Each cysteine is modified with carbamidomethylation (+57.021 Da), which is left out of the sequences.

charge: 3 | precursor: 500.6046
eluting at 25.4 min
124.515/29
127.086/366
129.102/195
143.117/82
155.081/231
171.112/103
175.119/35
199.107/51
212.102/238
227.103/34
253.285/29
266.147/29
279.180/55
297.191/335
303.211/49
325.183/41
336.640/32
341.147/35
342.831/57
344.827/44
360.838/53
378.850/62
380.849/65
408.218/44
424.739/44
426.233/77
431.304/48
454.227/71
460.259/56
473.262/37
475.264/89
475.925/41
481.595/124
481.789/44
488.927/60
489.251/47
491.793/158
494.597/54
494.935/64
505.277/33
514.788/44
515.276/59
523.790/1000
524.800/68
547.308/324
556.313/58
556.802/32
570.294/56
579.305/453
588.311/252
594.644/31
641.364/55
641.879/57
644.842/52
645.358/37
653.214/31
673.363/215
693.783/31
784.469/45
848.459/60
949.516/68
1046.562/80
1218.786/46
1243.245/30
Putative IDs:
1) GPGIEPTGNM(ox)VKKR, 0.99
Modifications: oxidation on M10; Formula: C63H110N20O20S; Share of listed intensity explained: 71%; Source protein: Filamin-A (FLNA, P21333); Taxon: Homo sapiens; Observed mass: 1498.792 Da; Stretches of unproven order: G8-V11
Ion assignments:
mz,ion
127.086,a2
143.117,internal-GI-CO
155.081,b2
171.112,internal-GI
175.119,y1
199.107,internal-PT
212.102,b3
227.103,internal-EP
297.191,a4
303.211,y2
325.183,b4
424.739,y7^2+
426.233,a5
431.304,y3
454.227,b5
475.264,y8^2+
481.595,y13^3+
491.793,y9-CH4SO^2+
494.597,precursor-H2O^3+
494.935,precursor-H2O^3+ iso1
514.788,y9-H2O^2+
515.276,y9-NH3^2+
523.790,y9^2+
556.313,y10-CH4SO^2+
579.305,y10-H2O^2+
588.311,y10^2+
641.364,y12-CH4SO^2+
673.363,y12^2+
784.469,y7-CH4SO
949.516,y8
1046.562,y9

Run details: Organism(s): Homo sapiens. Precursor fragmentation: HCD.